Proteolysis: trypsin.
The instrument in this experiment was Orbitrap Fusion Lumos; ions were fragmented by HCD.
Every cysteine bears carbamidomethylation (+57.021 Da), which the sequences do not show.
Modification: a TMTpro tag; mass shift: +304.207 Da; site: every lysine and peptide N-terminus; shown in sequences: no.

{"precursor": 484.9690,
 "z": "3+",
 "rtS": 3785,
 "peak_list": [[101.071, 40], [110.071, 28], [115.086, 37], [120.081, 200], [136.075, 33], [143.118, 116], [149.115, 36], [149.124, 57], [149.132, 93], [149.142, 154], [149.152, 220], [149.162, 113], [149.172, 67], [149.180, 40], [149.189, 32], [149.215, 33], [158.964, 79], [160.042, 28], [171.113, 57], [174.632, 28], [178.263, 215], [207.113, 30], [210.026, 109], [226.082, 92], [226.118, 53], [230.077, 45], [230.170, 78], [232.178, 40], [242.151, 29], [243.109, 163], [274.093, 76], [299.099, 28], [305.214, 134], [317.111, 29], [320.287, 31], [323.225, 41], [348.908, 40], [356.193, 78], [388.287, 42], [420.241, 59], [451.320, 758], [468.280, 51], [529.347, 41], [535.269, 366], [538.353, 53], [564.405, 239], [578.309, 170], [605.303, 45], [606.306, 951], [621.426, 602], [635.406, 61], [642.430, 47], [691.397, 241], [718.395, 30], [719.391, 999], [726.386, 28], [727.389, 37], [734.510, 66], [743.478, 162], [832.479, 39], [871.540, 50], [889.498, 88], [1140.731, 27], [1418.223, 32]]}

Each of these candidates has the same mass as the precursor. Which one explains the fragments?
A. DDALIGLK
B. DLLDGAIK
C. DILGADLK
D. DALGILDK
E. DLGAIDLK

The answer is A, DDALIGLK. Number of matched b and y ions: 10 for A, 4 for B, 4 for C, 2 for D and 4 for E.

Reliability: very strong, 99%
Peak labels: 451.32: y1+, 564.41: y2+, 621.43: y3+, 734.51: y4+, 420.24: b1+, 535.27: b2+, 606.31: b3+, 719.39: b4+, 832.48: b5+, 889.50: b6+, 578.31: a3+, 691.40: a4+, 143.12: int. IG-CO, 171.11: int. IG, 305.21: tag ion